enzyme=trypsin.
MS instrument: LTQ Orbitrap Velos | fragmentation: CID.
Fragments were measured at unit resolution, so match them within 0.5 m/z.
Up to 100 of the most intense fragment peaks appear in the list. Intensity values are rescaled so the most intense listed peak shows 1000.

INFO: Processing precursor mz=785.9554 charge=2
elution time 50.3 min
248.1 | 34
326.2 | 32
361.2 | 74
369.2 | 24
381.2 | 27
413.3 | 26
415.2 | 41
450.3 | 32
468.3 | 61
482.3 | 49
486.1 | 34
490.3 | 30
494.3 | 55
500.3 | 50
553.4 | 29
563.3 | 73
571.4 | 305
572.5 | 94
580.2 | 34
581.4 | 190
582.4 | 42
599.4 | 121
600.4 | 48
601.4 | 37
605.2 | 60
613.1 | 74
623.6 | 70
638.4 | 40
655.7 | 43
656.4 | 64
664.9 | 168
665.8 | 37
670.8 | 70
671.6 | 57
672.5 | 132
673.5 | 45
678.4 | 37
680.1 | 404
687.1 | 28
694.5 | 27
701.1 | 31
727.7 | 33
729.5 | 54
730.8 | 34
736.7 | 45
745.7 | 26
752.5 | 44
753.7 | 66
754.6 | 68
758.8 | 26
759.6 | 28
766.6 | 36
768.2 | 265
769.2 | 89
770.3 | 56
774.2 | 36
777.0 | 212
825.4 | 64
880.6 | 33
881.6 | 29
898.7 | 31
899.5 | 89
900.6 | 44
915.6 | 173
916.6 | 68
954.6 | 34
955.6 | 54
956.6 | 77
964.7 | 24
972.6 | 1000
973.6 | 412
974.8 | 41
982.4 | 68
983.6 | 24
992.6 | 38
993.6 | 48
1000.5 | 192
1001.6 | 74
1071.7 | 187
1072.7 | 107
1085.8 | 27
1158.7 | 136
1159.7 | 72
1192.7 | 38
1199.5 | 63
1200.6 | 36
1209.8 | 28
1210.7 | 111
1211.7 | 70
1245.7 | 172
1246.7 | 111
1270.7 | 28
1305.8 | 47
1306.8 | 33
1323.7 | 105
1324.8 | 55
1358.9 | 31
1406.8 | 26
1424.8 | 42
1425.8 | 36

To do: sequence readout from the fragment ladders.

The precursor, m/z 785.9554 with charge state 2+, has neutral mass 1569.896 Da.

For the y series, read from the C-terminus and start from water plus a proton (19.018):
y2 248.1: +229.1 = a gap (could be D + N, or K/Q + T, in either order)
y3 361.2: +113.1 = L/I
y5 571.4: +210.2 = a gap (could be L/I + P, in either order)
y6 672.5: +101.1 = T
y8 915.6: +243.1 = a gap (could be D + K/Q, or E + N, or G + W, or R + S, in either order)
y9 972.6: +57.0 = G
y10 1071.7: +99.1 = V
y11 1158.7: +87.0 = S
y12 1245.7: +87.0 = S
y13 1358.9: +113.2 = L/I
Taking the last y ion from MH+ leaves 212.0 = a gap (could be D + P, or L/I + V, in either order)

Reading the b ions from the N-terminus, with a proton (1.007) as the start:
b 326.2: +325.2 = a stretch of undetermined residues
b 413.3: +87.1 = S
b 500.3: +87.0 = S
b 599.4: +99.1 = V
b 656.4: +57.0 = G
b 899.5: +243.1 = a gap (could be D + K/Q, or E + N, or G + W, or R + S, in either order)
b 1000.5: +101.0 = T
b 1210.7: +210.2 = a gap (could be L/I + P, in either order)
b 1323.7: +113.0 = L/I
b 1424.8: +101.1 = T
The whole peptide (MH+ - H2O) lies 128.1 above the last b ion, matching K/Q

Partial sequence: <gap 212.0>LSSVG<gap 243.1>T<gap 210.2>LT(K/Q). Any L could be I.

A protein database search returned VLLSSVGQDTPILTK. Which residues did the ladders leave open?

- VL: calculated 212.152, observed 212.0
- QD: calculated 243.086, observed 243.1
- PI: calculated 210.137, observed 210.2
Peptide mass: 1569.898 Da (calculated).

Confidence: near certain, 99%
Peak annotations:
ion	m/z
y2	248.1
b3	326.2
y3	361.2
b4	413.3
b5-H2O	482.3
b5	500.3
y5-H2O	553.4
y5	571.4
y5 isotope	572.5
b6-H2O	581.4
b6-H2O isotope	582.4
b6	599.4
b6 isotope	600.4
b7-H2O	638.4
b7	656.4
y6	672.5
y6 isotope	673.5
y13^2	680.1
b8-H2O	766.6
precursor-H2O^2	777.0
b9	899.5
b9 isotope	900.6
y8	915.6
y8 isotope	916.6
y9-H2O	954.6
y9-NH3	955.6
y9	972.6
y9 isotope	973.6
b10	1000.5
b10 isotope	1001.6
y10	1071.7
y10 isotope	1072.7
y11	1158.7
y11 isotope	1159.7
b12-H2O	1192.7
b12	1210.7
b12 isotope	1211.7
y12	1245.7
y12 isotope	1246.7
b13-H2O	1305.8
b13	1323.7
b13 isotope	1324.8
y13	1358.9
b14-H2O	1406.8
b14	1424.8
b14 isotope	1425.8